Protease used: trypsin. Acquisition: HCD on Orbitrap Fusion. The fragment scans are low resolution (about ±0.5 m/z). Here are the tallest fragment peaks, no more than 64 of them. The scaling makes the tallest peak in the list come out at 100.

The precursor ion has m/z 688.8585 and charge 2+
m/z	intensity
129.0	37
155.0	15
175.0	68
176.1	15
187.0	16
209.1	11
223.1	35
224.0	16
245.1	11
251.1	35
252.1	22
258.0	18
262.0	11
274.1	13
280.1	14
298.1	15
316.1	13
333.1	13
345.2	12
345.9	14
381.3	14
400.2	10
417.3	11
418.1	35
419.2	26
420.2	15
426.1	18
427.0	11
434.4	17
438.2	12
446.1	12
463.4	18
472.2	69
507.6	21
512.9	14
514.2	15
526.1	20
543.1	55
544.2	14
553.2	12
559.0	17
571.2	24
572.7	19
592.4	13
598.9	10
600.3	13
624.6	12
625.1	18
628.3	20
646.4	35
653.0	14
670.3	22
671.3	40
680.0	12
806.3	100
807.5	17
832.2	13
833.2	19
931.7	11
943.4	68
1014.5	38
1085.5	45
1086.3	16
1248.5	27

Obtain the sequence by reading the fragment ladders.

The precursor has m/z 688.8585 and charge 2+, which gives a neutral mass of 1375.702 Da.

y series, reading in from the C-terminus, initial value water plus a proton (19.018):
y1 175.0: +156.0 = R
y2 262.0: +87.0 = S
y3 333.1: +71.1 = A
y4 446.1: +113.0 = L/I
y6 646.4: +200.3 = a gap (could be A + E, or L/I + S, or T + V, in either order)
y7 806.3: +159.9 = C(+57.02)
y8 943.4: +137.1 = H
y9 1014.5: +71.1 = A
y10 1085.5: +71.0 = A
y11 1248.5: +163.0 = Y
What is left from the last y ion to MH+: 128.2 = K/Q

Putting the steps together: (K/Q)YAAHC[+57.0215]<gap 200.3>LASR. This is not a full sequence. Mass does not tell L from I, so L stands for either.

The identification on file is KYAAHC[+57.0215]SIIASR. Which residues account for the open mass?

200.3 = SI (calculated 200.116)
Total: 1375.703 Da calculated, 1375.702 Da from the precursor.

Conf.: near certain, 99%
Interpreted peaks: 175.0 y1 | 245.1 y2-NH3 | 262.0 y2 | 274.1 b2-H2O | 316.1 y3-NH3 | 333.1 y3 | 345.2 b3-H2O | 446.1 y4 | 472.2 y8 2+ | 543.1 y10 2+ or a5 | 553.2 b5-H2O | 571.2 b5 | 628.3 y6-H2O | 646.4 y6 | 680.0 precursor-H2O 2+ | 806.3 y7 | 807.5 y7 iso1 | 943.4 y8 | 1014.5 y9 | 1085.5 y10 | 1086.3 y10 iso1 | 1248.5 y11